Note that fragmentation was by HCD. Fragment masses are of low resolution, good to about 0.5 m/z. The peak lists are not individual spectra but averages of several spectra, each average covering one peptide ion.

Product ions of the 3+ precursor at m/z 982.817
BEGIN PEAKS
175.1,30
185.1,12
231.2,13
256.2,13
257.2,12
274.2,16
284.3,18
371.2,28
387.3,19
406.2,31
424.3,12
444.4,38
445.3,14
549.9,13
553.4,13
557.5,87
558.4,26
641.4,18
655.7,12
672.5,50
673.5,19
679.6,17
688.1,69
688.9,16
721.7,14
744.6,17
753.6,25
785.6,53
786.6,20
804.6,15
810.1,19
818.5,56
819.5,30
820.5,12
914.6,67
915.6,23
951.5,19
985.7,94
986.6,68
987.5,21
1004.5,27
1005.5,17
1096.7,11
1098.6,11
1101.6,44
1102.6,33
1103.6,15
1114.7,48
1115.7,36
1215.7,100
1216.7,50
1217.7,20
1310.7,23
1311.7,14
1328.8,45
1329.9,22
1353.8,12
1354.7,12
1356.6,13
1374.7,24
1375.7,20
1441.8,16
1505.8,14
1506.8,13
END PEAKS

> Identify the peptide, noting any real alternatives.
EFM[Oxidation]FYRNPSADMLLTEAELDLGLVR
Certainty: 99%

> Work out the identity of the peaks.
175.1 y1, 274.2 y2, 387.3 y3, 444.4 y4, 557.5 y5, 672.5 y6, 785.6 y7, 914.6 y8, 985.7 y9, 1114.7 y10, 1215.7 y11, 1328.8 y12, 1441.8 y13, 721.7 y13(2+), 424.3 b3, 1004.5 b7, 1101.6 b8, 1374.7 b11, 688.1 b11(2+), 1505.8 b12, 753.6 b12(2+), 810.1 b13(2+), 1096.7 y10-H2O, 406.2 b3-H2O, 553.4 b4-H2O, 1356.6 b11-H2O, 744.6 b12-H2O(2+), 445.3 y4 M+1, 558.4 y5 M+1, 673.5 y6 M+1, 786.6 y7 M+1, 915.6 y8 M+1, 986.6 y9 M+1, 1005.5 b7 M+1, 1102.6 b8 M+1, 1115.7 y10 M+1, 1216.7 y11 M+1, 1329.9 y12 M+1, 1375.7 b11 M+1, 1506.8 b12 M+1

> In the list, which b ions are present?
b3, b7, b8, b11, b12 and b13.

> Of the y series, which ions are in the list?
y1, y2, y3, y4, y5, y6, y7, y8, y9, y10, y11, y12 and y13.

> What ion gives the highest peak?
The identity of the m/z 1215.7 peak is y11: the last 11 residues (TEAELDLGLVR), charge 1+.